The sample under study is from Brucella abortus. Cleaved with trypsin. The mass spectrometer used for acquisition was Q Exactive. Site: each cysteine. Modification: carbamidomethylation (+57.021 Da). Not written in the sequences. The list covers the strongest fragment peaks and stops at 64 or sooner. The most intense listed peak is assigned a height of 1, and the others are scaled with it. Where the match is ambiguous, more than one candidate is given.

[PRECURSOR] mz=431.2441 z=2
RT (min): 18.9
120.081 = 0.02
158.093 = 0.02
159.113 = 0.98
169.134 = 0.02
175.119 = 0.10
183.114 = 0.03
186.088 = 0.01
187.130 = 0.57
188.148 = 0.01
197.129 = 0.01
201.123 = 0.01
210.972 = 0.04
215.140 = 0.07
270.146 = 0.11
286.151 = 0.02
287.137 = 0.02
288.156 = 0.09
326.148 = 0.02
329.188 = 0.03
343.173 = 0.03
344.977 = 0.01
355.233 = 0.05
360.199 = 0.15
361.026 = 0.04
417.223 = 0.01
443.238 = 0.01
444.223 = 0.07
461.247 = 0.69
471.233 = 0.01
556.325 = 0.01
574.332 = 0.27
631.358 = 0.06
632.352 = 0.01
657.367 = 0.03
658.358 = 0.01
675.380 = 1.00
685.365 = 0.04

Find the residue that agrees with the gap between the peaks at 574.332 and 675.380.
Delta = 101.048; match: threonine (T) (residue mass 101.048).

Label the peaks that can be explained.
{"175.119": "y1", "360.199": "y3", "461.247": "y4", "574.332": "y5", "675.380": "y6", "288.156": "b3", "158.093": "y1-NH3", "286.151": "y2-NH3", "343.173": "y3-NH3", "443.238": "y4-H2O", "444.223": "y4-NH3", "556.325": "y5-H2O", "657.367": "y6-H2O", "658.358": "y6-NH3", "329.188": "y6-H2O++", "270.146": "b3-H2O", "159.113": "a2", "183.114": "internal VT-H2O", "186.088": "internal GQ", "197.129": "internal TI-H2O", "201.123": "internal VT", "215.140": "internal TI", "287.137": "internal TGQ"}

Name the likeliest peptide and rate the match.
SVTITGQR [0.99]